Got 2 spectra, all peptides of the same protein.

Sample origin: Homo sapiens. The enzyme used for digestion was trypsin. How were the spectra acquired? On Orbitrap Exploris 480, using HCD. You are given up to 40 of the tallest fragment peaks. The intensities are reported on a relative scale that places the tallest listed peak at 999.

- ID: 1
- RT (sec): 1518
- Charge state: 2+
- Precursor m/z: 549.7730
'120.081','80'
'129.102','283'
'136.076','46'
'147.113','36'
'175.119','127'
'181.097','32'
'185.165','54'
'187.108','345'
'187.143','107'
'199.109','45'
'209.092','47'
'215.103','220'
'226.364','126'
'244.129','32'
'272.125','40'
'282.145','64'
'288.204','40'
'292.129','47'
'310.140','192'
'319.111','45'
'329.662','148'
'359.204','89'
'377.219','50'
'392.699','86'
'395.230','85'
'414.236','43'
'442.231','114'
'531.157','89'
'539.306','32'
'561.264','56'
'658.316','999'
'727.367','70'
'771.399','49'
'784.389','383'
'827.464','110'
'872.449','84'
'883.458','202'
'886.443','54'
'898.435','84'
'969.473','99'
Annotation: y6 at 658.316 | b3-H2O at 310.140 | y6²⁺ at 329.662 | y1 at 175.119 | y3 at 359.204 | y8 at 872.449 | y5 at 561.264 | y7 at 771.399 | b2-H2O at 209.092 | a2 at 199.109
Proposed peptide: EPTLPSDSPR (confident, 99%)

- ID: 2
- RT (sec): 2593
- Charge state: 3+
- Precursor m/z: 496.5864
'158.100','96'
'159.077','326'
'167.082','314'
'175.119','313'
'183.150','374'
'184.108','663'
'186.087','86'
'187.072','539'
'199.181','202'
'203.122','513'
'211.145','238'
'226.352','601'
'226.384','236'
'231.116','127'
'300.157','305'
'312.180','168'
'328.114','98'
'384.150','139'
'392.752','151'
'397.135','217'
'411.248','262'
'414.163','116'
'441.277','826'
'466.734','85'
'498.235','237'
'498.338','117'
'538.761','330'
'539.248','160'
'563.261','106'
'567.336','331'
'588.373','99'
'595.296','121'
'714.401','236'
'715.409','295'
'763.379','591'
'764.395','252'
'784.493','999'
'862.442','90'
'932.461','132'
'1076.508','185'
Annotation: b2 at 187.072 | y5 at 567.336 | a2 at 159.077 | y1 at 175.119 | b3 at 300.157 | y3 at 411.248 | y6 at 714.401 | y2 at 312.180
Proposed peptide: GELLGSGC(cam)FGVVHR (confident, 99%)

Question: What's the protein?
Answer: Non-receptor tyrosine-protein kinase TNK1 (TNK1, Q13470).

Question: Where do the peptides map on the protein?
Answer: EPTLPSDSPR (89-98), GELLGSGCFGVVHR (119-132).

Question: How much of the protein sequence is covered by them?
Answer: In residues: 24 of 666, or 4%.